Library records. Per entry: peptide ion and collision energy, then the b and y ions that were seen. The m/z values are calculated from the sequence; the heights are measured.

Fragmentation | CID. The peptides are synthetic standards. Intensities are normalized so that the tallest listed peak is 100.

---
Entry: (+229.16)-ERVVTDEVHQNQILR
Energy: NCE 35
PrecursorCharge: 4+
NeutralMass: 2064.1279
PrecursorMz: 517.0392
m_z: [175.119, 258.161, 288.203, 359.213, 386.227, 401.287, 417.886, 432.237, 454.757, 465.266, 474.923, 504.291, 529.788, 555.623, 568.812, 569.648, 579.322, 593.318, 626.326, 631.013, 643.389, 647.851, 676.849, 711.881, 726.384, 771.447, 1058.568, 1157.636]
relInt: [4, 3, 5, 1, 4, 6, 1, 15, 15, 63, 29, 50, 100, 18, 3, 3, 34, 10, 5, 6, 22, 22, 4, 2, 1, 19, 1, 3]
assignment: ["y1", "b2(2+)", "y2", "b1", "y6(2+)", "y3", "y10(3+)", "b9(3+)", "y7(2+)", "b6(2+)", "b10(3+)", "y8(2+)", "b7(2+)", "b12(3+)", "y9(2+)", "y14(3+)", "b8(2+)", "b13(3+)", "y10(2+)", "b14(3+)", "y5", "b9(2+)", "y11(2+)", "b10(2+)", "y12(2+)", "y6", "b7", "b8"]

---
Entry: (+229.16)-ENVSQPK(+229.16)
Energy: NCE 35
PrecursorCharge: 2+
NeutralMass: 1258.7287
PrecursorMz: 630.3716
m_z: [359.213, 376.276, 473.256, 572.324, 601.387, 659.356, 688.419, 787.415, 884.468, 901.530]
relInt: [13, 11, 100, 22, 5, 14, 31, 51, 4, 19]
assignment: ["b1", "y1", "b2", "b3", "y3", "b4", "y4", "b5", "b6", "y6"]

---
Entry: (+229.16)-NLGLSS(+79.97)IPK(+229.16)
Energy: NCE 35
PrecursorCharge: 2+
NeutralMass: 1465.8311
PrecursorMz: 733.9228
m_z: [344.213, 376.276, 377.209, 457.297, 473.328, 477.267, 514.319, 562.320, 586.413, 627.403, 714.435, 753.411, 840.443, 881.433, 953.527, 994.517, 1010.548, 1091.570, 1123.633]
relInt: [14, 24, 7, 12, 100, 1, 11, 1, 28, 23, 16, 2, 3, 1, 3, 3, 6, 6, 5]
assignment: ["b1", "y1", "y4(2+)", "b2", "y2", "y6(2+)", "b3", "y8(2+)", "y3", "b4", "b5", "y4", "y5", "b6", "y6", "b7", "y7", "b8", "y8"]

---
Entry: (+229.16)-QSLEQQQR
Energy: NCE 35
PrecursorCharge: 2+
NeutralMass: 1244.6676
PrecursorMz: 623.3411
m_z: [303.178, 344.672, 358.229, 431.236, 444.730, 445.261, 558.345, 559.295, 687.387, 688.337, 801.421, 815.446, 888.453, 943.505, 1071.563]
relInt: [5, 2, 42, 6, 5, 28, 56, 87, 100, 30, 20, 41, 78, 34, 42]
assignment: ["y2", "y5(2+)", "b1", "y3", "y7(2+)", "b2", "b3", "y4", "b4", "y5", "y6", "b5", "y7", "b6", "b7"]

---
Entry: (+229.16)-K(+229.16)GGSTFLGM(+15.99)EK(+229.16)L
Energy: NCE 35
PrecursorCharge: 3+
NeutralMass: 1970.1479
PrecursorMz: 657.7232
m_z: [445.279, 489.360, 518.813, 575.355, 592.333, 603.866, 618.402, 635.849, 741.905, 822.459]
relInt: [20, 40, 100, 80, 60, 60, 20, 20, 20, 40]
assignment: ["b5(2+)", "y2", "b6(2+)", "b7(2+)", "y8(2+)", "b8(2+)", "y3", "y9(2+)", "b10(2+)", "y5"]

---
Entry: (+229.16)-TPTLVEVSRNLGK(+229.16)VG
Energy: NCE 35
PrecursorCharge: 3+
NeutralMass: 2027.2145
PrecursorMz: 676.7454
m_z: [331.218, 486.811, 529.318, 530.327, 532.366, 579.861, 589.387, 606.861, 642.402, 644.383, 663.883, 693.917, 702.471, 720.425, 741.471, 748.935, 750.459, 800.983, 816.514, 849.509, 870.513, 927.564, 969.582, 1056.614, 1059.647, 1158.716]
relInt: [12, 1, 2, 3, 4, 40, 19, 8, 23, 6, 3, 3, 7, 2, 10, 1, 4, 3, 11, 100, 19, 12, 4, 2, 1, 1]
assignment: ["b1", "y7(2+)", "b3", "y8(2+)", "y3", "y9(2+)", "y4", "b9(2+)", "b4", "y10(2+)", "b10(2+)", "y11(2+)", "y5", "b11(2+)", "b5", "b12(2+)", "y12(2+)", "y13(2+)", "y6", "y14(2+)", "b6", "b13(2+)", "b7", "b8", "y8", "y9"]

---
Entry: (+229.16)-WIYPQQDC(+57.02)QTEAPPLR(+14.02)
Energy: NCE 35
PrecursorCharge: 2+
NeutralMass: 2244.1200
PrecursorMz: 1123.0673
m_z: [416.250, 496.324, 529.334, 567.361, 664.817, 692.397, 696.404, 777.372, 797.452, 858.904, 917.508, 925.510, 1045.567, 1085.541, 1160.594, 1200.568, 1320.624, 1328.626, 1448.683, 1456.685, 1549.731, 1553.738, 1678.773, 1716.801, 1749.810, 1829.885]
relInt: [33, 21, 51, 20, 14, 71, 4, 5, 4, 8, 8, 3, 10, 42, 33, 8, 2, 6, 2, 3, 2, 100, 16, 33, 21, 13]
assignment: ["b1", "y4", "b2", "y5", "y11(2+)", "b3", "y6", "y13(2+)", "y7", "y14(2+)", "b5", "y8", "b6", "y9", "b7", "y10", "b8", "y11", "b9", "y12", "b10", "y13", "b11", "y14", "b12", "y15"]

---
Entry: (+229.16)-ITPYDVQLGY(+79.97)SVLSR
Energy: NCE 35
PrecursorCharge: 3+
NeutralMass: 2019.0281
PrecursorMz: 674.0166
m_z: [262.151, 281.171, 343.254, 375.235, 402.686, 431.197, 444.302, 474.303, 487.739, 541.355, 551.768, 561.336, 601.302, 658.816, 704.418, 740.348, 788.874, 804.365, 819.445, 839.398, 861.387, 918.513, 974.471, 1046.572, 1102.529, 1159.656, 1201.598, 1216.677, 1459.707]
relInt: [29, 2, 11, 15, 5, 10, 13, 22, 37, 8, 17, 63, 16, 67, 8, 5, 6, 25, 47, 5, 100, 23, 26, 31, 5, 8, 2, 3, 1]
assignment: ["y2", "y5(2+)", "b1", "y3", "y6(2+)", "y7(2+)", "b2", "y4", "y8(2+)", "b3", "y9(2+)", "y5", "y10(2+)", "y11(2+)", "b4", "y12(2+)", "y13(2+)", "y6", "b5", "y14(2+)", "y7", "b6", "y8", "b7", "y9", "b8", "y10", "b9", "b10"]

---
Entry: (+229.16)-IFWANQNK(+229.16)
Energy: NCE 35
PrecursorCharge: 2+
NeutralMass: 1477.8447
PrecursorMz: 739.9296
m_z: [343.254, 376.276, 490.323, 568.806, 618.377, 676.402, 732.420, 747.439, 803.457, 861.482, 989.541, 1103.583, 1136.605]
relInt: [52, 16, 77, 1, 17, 49, 41, 18, 65, 17, 81, 12, 100]
assignment: ["b1", "y1", "b2", "y7(2+)", "y3", "b3", "y4", "b4", "y5", "b5", "b6", "b7", "y7"]